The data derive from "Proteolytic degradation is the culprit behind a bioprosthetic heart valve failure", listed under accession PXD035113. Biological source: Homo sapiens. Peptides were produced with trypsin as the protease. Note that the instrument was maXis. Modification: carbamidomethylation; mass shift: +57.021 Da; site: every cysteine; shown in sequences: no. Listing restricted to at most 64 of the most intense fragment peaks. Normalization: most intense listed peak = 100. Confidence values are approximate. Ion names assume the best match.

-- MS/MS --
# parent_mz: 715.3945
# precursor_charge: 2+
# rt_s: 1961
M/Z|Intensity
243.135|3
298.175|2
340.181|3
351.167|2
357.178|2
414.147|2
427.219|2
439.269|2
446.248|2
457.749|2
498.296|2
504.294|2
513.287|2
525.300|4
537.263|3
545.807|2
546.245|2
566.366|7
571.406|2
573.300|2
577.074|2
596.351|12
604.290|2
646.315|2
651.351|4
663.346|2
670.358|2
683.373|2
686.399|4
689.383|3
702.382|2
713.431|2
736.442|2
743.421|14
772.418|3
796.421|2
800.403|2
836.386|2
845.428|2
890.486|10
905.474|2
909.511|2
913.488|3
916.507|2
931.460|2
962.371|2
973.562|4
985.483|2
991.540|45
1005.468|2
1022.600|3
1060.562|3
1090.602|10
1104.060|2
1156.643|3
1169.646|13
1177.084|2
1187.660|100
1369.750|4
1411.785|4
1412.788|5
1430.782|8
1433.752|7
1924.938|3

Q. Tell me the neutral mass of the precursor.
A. 1428.774 Da, from (m/z − 1.00728) × 2.

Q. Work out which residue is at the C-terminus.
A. Lysine (K)

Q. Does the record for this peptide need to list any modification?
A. None to report.

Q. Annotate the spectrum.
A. {"243.135": "b2", "298.175": "PVT internal", "340.181": "b3", "545.807": "y9(2+)", "596.351": "y5", "663.346": "PVTFFA internal", "743.421": "y6", "890.486": "y7", "905.474": "b8", "991.540": "y8", "1090.602": "y9", "1169.646": "y10-H2O", "1187.660": "y10"}

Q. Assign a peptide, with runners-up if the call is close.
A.
1) ELPVTFFAHLQK, confident